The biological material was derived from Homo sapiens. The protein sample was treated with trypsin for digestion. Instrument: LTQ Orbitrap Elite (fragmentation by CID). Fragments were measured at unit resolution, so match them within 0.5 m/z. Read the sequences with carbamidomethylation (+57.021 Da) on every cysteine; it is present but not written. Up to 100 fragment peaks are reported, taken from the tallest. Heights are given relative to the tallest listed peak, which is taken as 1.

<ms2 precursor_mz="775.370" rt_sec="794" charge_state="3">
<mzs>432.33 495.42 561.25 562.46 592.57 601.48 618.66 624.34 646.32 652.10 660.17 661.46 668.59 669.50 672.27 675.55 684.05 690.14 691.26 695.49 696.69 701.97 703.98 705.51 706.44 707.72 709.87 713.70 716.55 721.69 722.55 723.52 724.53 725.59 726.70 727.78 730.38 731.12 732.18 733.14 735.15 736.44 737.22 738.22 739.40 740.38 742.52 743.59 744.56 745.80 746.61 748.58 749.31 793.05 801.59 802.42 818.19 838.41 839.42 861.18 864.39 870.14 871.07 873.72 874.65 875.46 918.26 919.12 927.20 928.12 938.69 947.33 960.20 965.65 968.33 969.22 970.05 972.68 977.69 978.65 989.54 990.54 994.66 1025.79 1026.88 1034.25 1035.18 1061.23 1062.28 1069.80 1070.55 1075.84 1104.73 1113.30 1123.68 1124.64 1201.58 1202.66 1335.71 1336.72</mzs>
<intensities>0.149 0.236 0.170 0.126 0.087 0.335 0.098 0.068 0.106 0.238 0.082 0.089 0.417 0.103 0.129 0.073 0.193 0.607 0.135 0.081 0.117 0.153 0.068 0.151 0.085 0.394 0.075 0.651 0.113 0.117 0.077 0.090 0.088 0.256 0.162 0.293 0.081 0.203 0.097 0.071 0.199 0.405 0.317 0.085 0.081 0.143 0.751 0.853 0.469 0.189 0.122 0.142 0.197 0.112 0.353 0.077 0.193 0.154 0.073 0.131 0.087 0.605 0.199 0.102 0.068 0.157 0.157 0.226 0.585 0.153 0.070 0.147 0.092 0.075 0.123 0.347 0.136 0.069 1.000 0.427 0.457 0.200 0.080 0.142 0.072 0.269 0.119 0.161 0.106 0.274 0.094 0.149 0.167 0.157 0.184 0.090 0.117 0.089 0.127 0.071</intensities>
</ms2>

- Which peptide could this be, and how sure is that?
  {"VSALTNHDREPDNGKEEQER": "confident, 99%"}

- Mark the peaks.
  y16(2+) (977.69); y12(2+) (743.59); y19(3+) (742.52); y18(3+) (713.70); y5 (690.14); y14(2+) (870.14); y15(2+) (927.20); y8 (989.54); b12(2+) (668.59); y13(2+) (801.59); y10(2+) (601.48); y18(2+) (1069.80); y17(2+) (1034.25); b13(2+) (725.59); y8+i (990.54); b15(2+) or y6 (818.19); b10 (1123.68); y4 (561.25); y7 (875.46); y19(2+) (1113.30); b8 (838.41); y3 (432.33); b19(2+) (1075.84); y5+i (691.26); y5-H2O (672.27); b12 (1335.71); y10 (1201.58); b10+i (1124.64); b7 (723.52); y10+i (1202.66); b8+i (839.42); b12+i (1336.72)

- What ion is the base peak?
  The ion observed at m/z 977.69 is y16(2+). It represents the last 16 residues (TNHDREPDNGKEEQER), charge 2+.